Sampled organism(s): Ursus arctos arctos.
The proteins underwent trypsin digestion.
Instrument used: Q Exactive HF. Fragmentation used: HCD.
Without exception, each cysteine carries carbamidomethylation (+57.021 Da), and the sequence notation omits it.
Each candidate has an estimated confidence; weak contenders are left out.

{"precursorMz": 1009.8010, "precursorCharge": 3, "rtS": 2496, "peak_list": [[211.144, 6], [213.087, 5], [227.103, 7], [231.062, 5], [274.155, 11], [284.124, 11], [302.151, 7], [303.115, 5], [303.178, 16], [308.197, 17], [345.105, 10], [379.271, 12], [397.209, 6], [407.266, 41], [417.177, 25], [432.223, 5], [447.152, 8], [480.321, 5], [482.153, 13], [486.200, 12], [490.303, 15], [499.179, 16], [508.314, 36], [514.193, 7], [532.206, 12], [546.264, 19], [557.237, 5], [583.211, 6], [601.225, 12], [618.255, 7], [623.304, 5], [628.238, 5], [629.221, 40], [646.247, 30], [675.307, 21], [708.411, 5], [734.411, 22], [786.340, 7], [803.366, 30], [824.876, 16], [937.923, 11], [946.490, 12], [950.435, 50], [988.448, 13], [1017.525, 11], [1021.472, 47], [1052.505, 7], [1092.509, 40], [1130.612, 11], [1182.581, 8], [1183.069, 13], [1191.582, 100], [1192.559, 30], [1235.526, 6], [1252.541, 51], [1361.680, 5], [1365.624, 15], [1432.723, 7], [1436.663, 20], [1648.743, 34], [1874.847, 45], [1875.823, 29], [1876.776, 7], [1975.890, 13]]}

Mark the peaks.
303.178 [y2 +QR] | 432.223 [y3 +E] | 546.264 [y4 +N] | 675.307 [y5 +E] | 803.366 [y6 +Q] | 950.435 [y7 +F] | 1021.472 [y8 +A] | 1092.509 [y9 +A] | 1252.541 [y10 +C] | 1365.624 [y11 +L] | 1436.663 [y12 +A] | 1648.743 [y14 +PD] | 824.876 [y14²⁺] | 1874.847 [y16 +PE] | 937.923 [y16²⁺] | 1975.890 [y17 +T] | 988.448 [y17²⁺] | 1191.582 [y21²⁺] | 231.062 [b2 +DD] | 345.105 [b3 +N] | 499.179 [b5 +PG] | 646.247 [b6 +F] | 1052.505 [b10] | 786.340 [y6-NH3] | 618.255 [y10-NH3²⁺] | 1182.581 [y21-H2O²⁺] | 1183.069 [y21-NH3²⁺] | 482.153 [b5-NH3] | 628.238 [b6-H2O] | 629.221 [b6-NH3] | 211.144 [internal-PL] | 213.087 [internal-PD] | 227.103 [internal-PE] | 284.124 [internal-PDA] | 302.151 [internal-PGF] | 303.115 [internal-CAA] | 308.197 [internal-PPL] | 397.209 [internal-PDAL] | 407.266 [internal-PPLV] | 508.314 [internal-PPLVT] | 557.237 [internal-PDALC] | 623.304 [internal-PEPDAL]

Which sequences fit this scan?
{"DDNPGFPPLVTPEPDALCAAFQENEQR": "99%"}

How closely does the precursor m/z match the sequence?
Since the calculated m/z is 1009.7978, the error works out to +3.2 ppm.

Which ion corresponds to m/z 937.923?
For m/z 937.923, the assignment is y16²⁺: the last 16 residues (PEPDALCAAFQENEQR), charge 2+.